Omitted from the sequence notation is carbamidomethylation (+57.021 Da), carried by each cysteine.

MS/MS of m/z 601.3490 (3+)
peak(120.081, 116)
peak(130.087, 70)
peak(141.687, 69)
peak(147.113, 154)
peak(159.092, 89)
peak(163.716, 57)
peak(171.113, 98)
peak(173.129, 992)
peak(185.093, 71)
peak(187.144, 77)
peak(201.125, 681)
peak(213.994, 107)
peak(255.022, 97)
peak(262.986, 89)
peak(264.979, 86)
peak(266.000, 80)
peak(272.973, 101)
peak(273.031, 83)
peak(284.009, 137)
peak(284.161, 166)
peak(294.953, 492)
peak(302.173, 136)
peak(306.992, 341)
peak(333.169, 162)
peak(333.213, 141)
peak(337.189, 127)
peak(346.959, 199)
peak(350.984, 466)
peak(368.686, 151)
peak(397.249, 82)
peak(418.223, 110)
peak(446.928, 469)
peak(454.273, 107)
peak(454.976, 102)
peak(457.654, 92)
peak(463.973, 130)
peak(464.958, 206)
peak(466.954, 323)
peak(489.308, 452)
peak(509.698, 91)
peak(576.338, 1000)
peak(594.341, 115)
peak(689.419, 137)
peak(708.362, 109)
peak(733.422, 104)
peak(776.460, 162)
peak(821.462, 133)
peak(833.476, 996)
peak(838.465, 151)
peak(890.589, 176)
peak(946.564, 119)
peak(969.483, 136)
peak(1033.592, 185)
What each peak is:
m/z 576.34: y6
m/z 833.48: y9
m/z 173.13: a2
m/z 201.13: b2
m/z 489.31: y5
m/z 1033.59: y11
m/z 284.16: b3-H2O
m/z 776.46: y8
m/z 147.11: y1
m/z 838.47: b9-H2O
m/z 333.21: y3
m/z 689.42: y7
m/z 302.17: b3
m/z 946.56: y10
m/z 454.27: b5-H2O
m/z 171.11: int LG
m/z 397.25: b4-H2O
m/z 185.09: int PS
m/z 130.09: y1-NH3
Best match: SLTLGPSLSLGSISGVSVK
Match probability: 0.99
Modifications: none
Mass error: +3.0 ppm
Bonds covered: 11 of 18
From protein: Protein cordon-bleu (COBL, O75128)
Protein's organism: Homo sapiens

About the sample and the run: The sample was prepared from Homo sapiens. The protease used was trypsin. Fragmentation | HCD.